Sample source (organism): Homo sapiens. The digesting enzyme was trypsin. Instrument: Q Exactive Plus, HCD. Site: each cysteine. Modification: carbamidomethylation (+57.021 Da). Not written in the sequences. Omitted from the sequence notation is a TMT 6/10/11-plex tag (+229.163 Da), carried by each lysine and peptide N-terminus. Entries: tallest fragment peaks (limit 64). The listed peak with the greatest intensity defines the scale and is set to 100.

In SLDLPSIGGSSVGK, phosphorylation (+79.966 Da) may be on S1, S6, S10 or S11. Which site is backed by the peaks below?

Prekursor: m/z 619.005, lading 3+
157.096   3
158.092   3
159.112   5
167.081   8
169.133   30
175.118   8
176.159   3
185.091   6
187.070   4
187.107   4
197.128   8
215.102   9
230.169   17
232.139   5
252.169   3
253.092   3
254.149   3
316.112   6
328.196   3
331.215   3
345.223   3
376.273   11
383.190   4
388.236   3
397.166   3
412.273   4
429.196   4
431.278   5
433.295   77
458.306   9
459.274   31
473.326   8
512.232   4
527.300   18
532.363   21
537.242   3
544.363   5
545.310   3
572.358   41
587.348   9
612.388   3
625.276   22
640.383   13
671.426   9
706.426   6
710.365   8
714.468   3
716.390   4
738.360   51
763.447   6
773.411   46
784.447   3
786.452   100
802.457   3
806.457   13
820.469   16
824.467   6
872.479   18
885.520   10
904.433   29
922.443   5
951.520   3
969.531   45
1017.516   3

The modification is assigned to S1: S[+79.9663]LDLPSIGGSSVGK. The ions b(1) at 397.166, b(3) at 625.276 and b(4) at 738.360 fit S1 and not S6. Checked against b(3) at 625.276, b(4) at 738.360 and y(7) at 820.469: S1 fits, no fit for S10. Localization to S1 is in line with b(3) at 625.276, b(4) at 738.360 and y(7) at 820.469; localization to S11 is not.

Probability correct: 99%
Marked peaks:
230.169	cleaved tag
376.273	y(1)
397.166	b(1)
412.273	b(2)-H3PO4
433.295	y(2)
527.300	b(3)-H3PO4
532.363	y(3)
625.276	b(3)
640.383	b(4)-H3PO4
706.426	y(5)
710.365	a(4)
738.360	b(4)
763.447	y(6)
802.457	y(7)-H2O
820.469	y(7)
824.467	b(6)-H3PO4
904.433	b(6)-H2O
922.443	b(6)
1017.516	b(7)-H2O
Likely also present: TGAIVDVPVGEELLGR [z=3] - y(1) 175.118, y(2) 232.139, y(3) 345.223, b(2) 388.236, y(4) 458.306, b(3) 459.274, b(4) 572.358, y(5) 587.348, b(5) 671.426, y(6) 716.390, y(7) 773.411, b(6) 786.452, y(8) 872.479, b(7) 885.520, y(9) 969.531